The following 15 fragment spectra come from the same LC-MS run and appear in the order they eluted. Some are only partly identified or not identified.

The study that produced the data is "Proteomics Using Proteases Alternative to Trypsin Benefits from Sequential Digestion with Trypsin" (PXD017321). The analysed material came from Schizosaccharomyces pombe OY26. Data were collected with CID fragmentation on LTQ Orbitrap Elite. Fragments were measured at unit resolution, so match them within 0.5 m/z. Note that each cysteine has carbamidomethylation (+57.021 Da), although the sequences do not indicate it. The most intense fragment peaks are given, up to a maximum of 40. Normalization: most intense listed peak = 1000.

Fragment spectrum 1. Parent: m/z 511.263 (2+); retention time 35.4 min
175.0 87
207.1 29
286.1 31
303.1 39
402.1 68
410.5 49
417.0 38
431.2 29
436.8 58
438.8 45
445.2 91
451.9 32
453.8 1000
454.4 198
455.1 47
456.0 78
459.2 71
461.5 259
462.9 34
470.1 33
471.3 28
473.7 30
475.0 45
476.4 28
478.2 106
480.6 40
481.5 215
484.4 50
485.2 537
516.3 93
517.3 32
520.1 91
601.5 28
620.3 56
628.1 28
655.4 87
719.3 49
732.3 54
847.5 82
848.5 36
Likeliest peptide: DSFRNVQR 99%
Calculated monoisotopic mass: 1020.5101 Da; Precursor neutral mass: 1020.511 Da; Order not shown by the fragments: S2-R4
Fragment assignments:
453.8,y7^2
478.2,a4
516.3,y4
445.2,y7-18^2 or y7-17^2
655.4,y5-17
175.0,y1 or a2
847.5,b7
402.1,y3
620.3,b5
719.3,b6
303.1,y2
848.5,b7 M+1
517.3,y4 M+1
286.1,y2-17

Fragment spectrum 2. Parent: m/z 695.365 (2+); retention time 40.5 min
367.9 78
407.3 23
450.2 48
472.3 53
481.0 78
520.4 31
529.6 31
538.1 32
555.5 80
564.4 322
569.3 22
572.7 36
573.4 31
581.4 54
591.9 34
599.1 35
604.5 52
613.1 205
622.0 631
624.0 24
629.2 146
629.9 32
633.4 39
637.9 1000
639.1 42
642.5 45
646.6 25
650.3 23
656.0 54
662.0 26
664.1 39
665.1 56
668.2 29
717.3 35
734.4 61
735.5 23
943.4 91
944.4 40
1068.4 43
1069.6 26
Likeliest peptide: DLSNPEQRKRF 99%
Calculated monoisotopic mass: 1388.7161 Da; Precursor neutral mass: 1388.715 Da; Order not shown by the fragments: L2-E6, Q7-R8
Fragment assignments:
637.9,y10^2
613.1,b10^2
629.2,y10-18^2 or y10-17^2
943.4,y7-17
734.4,y5
450.2,y3
1068.4,b9
944.4,y7-17 M+1
717.3,y5-17
1069.6,b9 M+1
735.5,y5 M+1

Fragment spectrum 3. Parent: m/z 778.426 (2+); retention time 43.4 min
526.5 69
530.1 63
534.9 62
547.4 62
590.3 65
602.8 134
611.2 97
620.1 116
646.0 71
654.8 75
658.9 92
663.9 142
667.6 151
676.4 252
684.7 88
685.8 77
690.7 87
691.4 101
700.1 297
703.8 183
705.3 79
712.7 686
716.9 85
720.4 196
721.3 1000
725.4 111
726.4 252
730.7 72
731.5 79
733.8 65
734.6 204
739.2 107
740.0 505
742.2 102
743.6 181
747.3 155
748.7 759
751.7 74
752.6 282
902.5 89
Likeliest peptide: DLLRRYHRQEVA 99%
Calculated monoisotopic mass: 1554.8379 Da; Precursor neutral mass: 1554.837 Da; Order not shown by the fragments: L2-R5, Y6-A12
Fragment assignments:
721.3,y11^2
902.5,y7

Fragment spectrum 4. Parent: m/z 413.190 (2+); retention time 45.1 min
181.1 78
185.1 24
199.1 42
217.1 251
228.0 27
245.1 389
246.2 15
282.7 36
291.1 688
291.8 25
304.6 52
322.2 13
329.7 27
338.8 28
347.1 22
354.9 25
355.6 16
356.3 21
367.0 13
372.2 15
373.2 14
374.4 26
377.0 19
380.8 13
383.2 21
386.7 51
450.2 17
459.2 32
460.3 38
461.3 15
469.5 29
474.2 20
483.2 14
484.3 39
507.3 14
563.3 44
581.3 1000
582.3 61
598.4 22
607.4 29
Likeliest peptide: DEPTNHL 90%
Calculated monoisotopic mass: 824.3664 Da; Precursor neutral mass: 824.365 Da; Order not shown by the fragments: D1-E2, N5-L7
Fragment assignments:
581.3,y5
291.1,y5^2
245.1,b2
217.1,a2
582.3,y5 M+1
563.3,y5-18
484.3,y4
383.2,y3

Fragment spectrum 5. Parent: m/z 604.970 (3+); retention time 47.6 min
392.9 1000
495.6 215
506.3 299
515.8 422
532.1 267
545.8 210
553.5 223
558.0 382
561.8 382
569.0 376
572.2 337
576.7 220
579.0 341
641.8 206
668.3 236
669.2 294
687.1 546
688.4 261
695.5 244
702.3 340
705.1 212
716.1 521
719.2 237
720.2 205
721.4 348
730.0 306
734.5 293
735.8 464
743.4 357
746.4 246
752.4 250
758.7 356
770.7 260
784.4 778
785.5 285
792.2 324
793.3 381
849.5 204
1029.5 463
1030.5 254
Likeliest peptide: no confident match
Precursor neutral mass: 1811.888 Da

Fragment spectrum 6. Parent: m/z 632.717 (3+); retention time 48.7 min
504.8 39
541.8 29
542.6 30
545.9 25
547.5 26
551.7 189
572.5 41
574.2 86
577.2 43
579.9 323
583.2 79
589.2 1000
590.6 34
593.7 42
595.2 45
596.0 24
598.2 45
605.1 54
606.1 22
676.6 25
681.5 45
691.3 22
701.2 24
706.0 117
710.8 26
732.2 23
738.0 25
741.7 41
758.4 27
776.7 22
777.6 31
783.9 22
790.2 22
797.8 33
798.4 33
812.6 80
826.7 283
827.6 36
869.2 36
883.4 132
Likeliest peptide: unknown
Precursor neutral mass: 1895.129 Da

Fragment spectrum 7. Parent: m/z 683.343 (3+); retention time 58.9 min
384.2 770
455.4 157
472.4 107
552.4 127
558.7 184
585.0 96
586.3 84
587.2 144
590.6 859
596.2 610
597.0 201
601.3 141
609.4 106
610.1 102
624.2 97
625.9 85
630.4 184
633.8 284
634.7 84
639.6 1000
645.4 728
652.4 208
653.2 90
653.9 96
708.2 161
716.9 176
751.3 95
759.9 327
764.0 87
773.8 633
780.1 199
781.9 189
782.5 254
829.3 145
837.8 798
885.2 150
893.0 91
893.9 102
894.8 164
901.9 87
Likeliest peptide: DRLYCGRCHLTLKLEN 60%
Precursor neutral mass: 2047.007 Da
Fragment assignments:
639.6,b15^3
837.8,b13^2
645.4,y15^3
773.8,b12^2
716.9,b11^2
893.9,b14^2
610.1,b9^2
751.3,y12^2

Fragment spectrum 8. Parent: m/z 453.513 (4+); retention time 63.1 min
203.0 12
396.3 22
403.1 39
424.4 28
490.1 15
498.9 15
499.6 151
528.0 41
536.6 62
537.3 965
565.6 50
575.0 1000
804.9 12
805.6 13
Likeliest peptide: DRYELKNGRHIILLA 90%
Calculated monoisotopic mass: 1810.0214 Da; Precursor neutral mass: 1810.023 Da; Order not shown by the fragments: D1-K6, N7-I12
Fragment assignments:
575.0,b14^3
537.3,b13^3
499.6,b12^3
403.1,b6^2

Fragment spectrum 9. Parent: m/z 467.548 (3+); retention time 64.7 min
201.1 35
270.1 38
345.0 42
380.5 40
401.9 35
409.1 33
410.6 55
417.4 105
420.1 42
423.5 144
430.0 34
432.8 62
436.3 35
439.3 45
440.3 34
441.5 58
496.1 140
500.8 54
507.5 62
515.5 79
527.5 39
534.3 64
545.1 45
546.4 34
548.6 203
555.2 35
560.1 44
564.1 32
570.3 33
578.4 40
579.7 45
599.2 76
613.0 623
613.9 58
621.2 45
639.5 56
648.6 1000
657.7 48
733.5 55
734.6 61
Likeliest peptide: DEMRRIMYEAS 90%
Calculated monoisotopic mass: 1399.6224 Da; Precursor neutral mass: 1399.622 Da; Order not shown by the fragments: D1-Y8
Fragment assignments:
648.6,b10^2
613.0,b9^2
548.6,b8^2
423.5,y10-18^3

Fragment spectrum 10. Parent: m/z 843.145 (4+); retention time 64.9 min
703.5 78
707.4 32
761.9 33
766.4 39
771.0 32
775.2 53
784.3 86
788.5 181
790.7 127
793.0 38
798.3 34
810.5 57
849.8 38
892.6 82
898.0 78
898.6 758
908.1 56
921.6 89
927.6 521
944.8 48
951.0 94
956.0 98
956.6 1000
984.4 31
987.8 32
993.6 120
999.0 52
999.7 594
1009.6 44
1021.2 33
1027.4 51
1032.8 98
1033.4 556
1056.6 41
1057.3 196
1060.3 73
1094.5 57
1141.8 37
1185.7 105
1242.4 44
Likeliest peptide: DSATESSPLLSYTGNHNGAGTSKPVNNHGSIEQ 90%
Calculated monoisotopic mass: 3368.5505 Da; Precursor neutral mass: 3368.551 Da; Order not shown by the fragments: D1-S6, S7-P8, Y12-T13, G14-N17, G18-K23, P24-N26, N27-Q33
Fragment assignments:
927.6,y27^3
790.7,y23^3
784.3,y7
1094.5,y10
775.2,b8
1009.6,y20^2
1141.8,y22^2
798.3,y16^2

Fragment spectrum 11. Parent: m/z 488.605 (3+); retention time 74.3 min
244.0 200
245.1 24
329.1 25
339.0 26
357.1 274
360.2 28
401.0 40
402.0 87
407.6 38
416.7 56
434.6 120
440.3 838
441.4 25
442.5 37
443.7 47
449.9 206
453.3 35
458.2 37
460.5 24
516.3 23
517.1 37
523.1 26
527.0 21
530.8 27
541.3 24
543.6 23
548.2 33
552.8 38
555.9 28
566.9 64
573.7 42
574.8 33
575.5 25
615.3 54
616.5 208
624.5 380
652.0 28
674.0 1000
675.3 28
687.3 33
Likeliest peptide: DWRKAFKTDVVV 95%
Calculated monoisotopic mass: 1462.7932 Da; Precursor neutral mass: 1462.793 Da; Order not shown by the fragments: D1-R3, K4-V10
Fragment assignments:
674.0,b11^2
624.5,b10^2
449.9,b11^3
458.2,b3

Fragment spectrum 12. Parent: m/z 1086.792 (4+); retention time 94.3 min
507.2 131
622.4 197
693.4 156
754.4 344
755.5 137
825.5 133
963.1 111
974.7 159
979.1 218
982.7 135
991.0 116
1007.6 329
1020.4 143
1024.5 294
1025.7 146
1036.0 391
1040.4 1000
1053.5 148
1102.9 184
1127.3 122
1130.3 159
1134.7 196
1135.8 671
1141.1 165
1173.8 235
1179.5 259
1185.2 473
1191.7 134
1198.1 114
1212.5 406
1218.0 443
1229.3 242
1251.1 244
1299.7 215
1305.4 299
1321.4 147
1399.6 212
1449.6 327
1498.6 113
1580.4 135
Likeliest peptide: no peptide assigned
Precursor neutral mass: 4343.139 Da

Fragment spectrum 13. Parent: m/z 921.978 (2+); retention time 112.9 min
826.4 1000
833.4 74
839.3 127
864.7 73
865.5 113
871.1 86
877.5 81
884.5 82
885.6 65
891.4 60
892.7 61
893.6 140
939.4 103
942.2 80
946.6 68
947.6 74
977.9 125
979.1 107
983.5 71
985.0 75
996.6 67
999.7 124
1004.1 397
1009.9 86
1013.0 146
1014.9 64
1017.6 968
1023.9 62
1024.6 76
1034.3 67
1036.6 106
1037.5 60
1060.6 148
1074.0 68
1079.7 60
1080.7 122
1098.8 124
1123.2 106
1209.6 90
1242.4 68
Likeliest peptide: DKSVVEFVLPPENAEIG 90%
Calculated monoisotopic mass: 1841.9411 Da; Precursor neutral mass: 1841.941 Da; Order not shown by the fragments: D1-V8, P10-G17
Fragment assignments:
826.4,y8
1017.6,b9
939.4,y9

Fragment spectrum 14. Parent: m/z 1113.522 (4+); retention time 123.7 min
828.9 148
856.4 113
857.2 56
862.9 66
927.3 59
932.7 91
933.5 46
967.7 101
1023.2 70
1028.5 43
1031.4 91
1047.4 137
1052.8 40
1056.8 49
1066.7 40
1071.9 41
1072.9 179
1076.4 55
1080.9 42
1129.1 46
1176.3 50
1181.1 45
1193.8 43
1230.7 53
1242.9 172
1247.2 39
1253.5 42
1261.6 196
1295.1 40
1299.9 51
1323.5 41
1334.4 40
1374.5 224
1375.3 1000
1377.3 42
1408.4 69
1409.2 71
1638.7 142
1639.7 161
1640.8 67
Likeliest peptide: DNTPENPLPTSYQVHSHSM[Oxidation]KASEFVPFAGNLITELFQCE 60%
Precursor neutral mass: 4450.059 Da
Fragment assignments:
1374.5,y36^3
1639.7,y14 M+1
1638.7,y14
856.4,b23^3
1076.4,b19^2
1323.5,y11

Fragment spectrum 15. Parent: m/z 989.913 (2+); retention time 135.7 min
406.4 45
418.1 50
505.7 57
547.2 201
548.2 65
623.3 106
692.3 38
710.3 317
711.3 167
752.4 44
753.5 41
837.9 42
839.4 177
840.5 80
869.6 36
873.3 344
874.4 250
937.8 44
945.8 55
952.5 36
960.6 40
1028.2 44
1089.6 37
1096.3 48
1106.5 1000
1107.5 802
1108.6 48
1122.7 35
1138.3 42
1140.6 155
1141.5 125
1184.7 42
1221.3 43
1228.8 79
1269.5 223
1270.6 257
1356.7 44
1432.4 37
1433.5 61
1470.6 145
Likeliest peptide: unidentified
Precursor neutral mass: 1977.811 Da